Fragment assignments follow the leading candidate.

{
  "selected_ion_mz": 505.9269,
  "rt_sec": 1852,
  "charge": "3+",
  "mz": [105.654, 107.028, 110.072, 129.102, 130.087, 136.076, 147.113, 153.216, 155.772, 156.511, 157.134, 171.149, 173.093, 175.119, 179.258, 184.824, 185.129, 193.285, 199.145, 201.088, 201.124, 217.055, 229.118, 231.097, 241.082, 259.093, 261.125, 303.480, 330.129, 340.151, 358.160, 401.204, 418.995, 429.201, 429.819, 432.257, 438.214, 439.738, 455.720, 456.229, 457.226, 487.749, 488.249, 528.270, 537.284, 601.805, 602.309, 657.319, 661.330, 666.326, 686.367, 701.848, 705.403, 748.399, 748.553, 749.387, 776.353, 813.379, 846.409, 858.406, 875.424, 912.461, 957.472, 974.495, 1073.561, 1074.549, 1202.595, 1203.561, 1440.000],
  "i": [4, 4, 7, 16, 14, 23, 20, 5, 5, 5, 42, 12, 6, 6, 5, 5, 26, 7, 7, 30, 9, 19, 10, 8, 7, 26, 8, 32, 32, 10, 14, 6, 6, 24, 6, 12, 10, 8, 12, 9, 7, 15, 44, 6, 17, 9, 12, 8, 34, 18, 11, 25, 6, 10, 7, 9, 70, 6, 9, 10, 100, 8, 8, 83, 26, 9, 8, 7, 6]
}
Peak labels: 875.424 (y7) | 974.495 (y8) | 776.353 (y6) | 157.134 (a2) | 661.330 (y5) | 330.129 (internal-AEE) | 201.088 (internal-AE) | 259.093 (internal-EE) | 185.129 (b2) | 1073.561 (y9) | 701.848 (y12^2) | 429.201 (internal-AEEV) | 147.113 (y1) | 666.326 (y11^2) | 537.284 (y9^2) | 129.102 (y1-H2O) | 487.749 (y8^2) | 130.087 (y1-NH3) | 358.160 (internal-EEV) | 171.149 (internal-VV-CO) | 432.257 (y3) | 602.309 (y10^2 13C) | 438.214 (y7^2) | 229.118 (internal-EV) | 340.151 (internal-EEV-H2O) | 201.124 (internal-EV-CO) | 601.805 (y10^2) | 957.472 (y8-NH3) | 1202.595 (y10) | 231.097 (internal-EE-CO) | 657.319 (y11-H2O^2) | 199.145 (internal-VV) | 241.082 (internal-EE-H2O) | 173.093 (internal-AE-CO)
Plausible peptides:
  IAEEVVVDNDREK (prob. 0.99)
Mods: none
Precursor error: +0.8 ppm
Matched intensity: 70%
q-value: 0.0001

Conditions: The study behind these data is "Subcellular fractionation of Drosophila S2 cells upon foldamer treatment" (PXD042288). Sampled organism(s): Drosophila melanogaster. Sample details: material: cultured cells; medium: Schneider's Drosophila medium; time: 48 h. Peptides were generated by digestion with trypsin. Instrument and fragmentation method: Q Exactive HF, HCD.